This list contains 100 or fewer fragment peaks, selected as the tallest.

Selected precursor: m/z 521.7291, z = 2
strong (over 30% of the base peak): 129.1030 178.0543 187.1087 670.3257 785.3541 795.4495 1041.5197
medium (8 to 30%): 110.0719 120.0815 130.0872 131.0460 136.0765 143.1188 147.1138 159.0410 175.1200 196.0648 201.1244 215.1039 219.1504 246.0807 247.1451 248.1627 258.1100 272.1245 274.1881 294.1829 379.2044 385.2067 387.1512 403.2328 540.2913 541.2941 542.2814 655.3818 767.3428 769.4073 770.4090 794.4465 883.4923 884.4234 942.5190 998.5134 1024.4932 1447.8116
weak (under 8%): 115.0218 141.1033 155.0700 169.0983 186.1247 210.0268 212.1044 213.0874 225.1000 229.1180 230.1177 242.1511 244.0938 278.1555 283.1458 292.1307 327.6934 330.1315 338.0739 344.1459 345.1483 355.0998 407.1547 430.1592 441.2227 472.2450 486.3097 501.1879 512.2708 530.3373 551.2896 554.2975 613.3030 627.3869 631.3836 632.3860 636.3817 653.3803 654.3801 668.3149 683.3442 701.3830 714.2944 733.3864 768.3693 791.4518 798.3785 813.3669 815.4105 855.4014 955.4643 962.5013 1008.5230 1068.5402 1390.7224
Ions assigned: 785.3541 -> y7 | 670.3257 -> y6 | 129.1030 -> y1-H2O | 159.0410 -> b1 | 884.4234 -> y8 | 136.0765 -> Imm-Y | 147.1138 -> y1 | 131.0460 -> a1 | 248.1627 -> y2 | 379.2044 -> y3 | 258.1100 -> b2 | 767.3428 -> y7-H2O | 272.1245 -> internal VDG | 130.0872 -> y1-NH3 | 613.3030 -> y5 | 430.1592 -> b4 | 244.0938 -> internal DGA | 230.1177 -> a2 | 292.1307 -> internal GAY
First choice: [Carbamyl]-DVDGAYMTK
Confidence: strong
Elemental formula: C43H67N11O17S
Error: -0.1 ppm
Bonds covered: 7 of 8
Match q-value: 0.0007
Protein match: Keratin, type II cytoskeletal 1 (KRT1, P04264)
Precursor neutral mass: 1041.444 Da
Order not fixed by the main ion series: A5-Y6

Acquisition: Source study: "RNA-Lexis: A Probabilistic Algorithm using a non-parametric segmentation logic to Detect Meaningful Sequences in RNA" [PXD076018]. Biological source: Homo sapiens. The proteins were cleaved with trypsin. What were the spectra measured on? Orbitrap Exploris 480. Fragment m/z values are singly charged equivalents where a charge could be assigned, and as recorded otherwise.